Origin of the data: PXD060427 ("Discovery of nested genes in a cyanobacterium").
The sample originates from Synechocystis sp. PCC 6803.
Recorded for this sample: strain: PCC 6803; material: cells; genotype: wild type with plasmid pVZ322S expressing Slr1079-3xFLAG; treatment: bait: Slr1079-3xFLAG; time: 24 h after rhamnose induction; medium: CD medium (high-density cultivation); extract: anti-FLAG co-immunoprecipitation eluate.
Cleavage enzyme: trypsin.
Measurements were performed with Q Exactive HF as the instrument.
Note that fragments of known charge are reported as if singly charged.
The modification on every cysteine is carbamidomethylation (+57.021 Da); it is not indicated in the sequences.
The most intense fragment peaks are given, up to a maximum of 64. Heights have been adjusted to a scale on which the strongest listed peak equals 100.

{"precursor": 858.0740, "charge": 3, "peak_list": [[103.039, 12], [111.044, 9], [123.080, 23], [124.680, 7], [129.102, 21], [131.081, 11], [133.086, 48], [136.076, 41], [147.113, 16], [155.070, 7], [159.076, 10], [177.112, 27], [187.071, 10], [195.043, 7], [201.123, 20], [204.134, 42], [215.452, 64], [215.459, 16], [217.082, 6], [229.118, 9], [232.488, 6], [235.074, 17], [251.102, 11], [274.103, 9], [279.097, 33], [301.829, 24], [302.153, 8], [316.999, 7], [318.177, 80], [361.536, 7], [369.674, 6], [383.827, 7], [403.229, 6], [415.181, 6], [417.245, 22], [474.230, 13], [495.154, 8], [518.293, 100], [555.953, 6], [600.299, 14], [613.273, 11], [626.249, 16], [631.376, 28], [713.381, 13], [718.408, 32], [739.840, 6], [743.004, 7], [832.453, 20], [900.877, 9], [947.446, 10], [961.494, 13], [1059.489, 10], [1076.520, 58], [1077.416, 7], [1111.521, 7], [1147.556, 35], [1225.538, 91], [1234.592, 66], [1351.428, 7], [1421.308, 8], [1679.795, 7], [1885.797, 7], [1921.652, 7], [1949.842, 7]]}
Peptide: YDSM[+15.9949]LGKLDADISADENSITVNGK - 0.99
Mods: oxidation on M4; Monoisotopic mass: 2571.2010 Da; Mass error: -0.3 ppm; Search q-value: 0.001; From protein: Glyceraldehyde-3-phosphate dehydrogenase 2 (gap2, P80505); Precursor neutral mass: 2571.200 Da; Stretches of unproven order: Y1-D2, S3-L5, G6-D11
Ions assigned: 129.102 y1-H2O; 131.081 internal-SA-CO; 136.076 immonium Y; 147.113 y1; 159.076 internal-SA; 187.071 internal-DA; 201.123 internal-IS; 204.134 y2; 229.118 internal-LD; 235.074 internal-SM[+15.9949]; 251.102 a2; 274.103 internal-SAD; 279.097 b2; 318.177 y3; 415.181 internal-LDAD; 417.245 y4; 495.154 b4-H2O; 518.293 y5; 613.273 b11++; 626.249 b5; 631.376 y6; 718.408 y7; 739.840 b14-H2O++; 832.453 y8; 961.494 y9; 1059.489 y10-NH3; 1076.520 y10; 1147.556 y11; 1225.538 b11; 1234.592 y12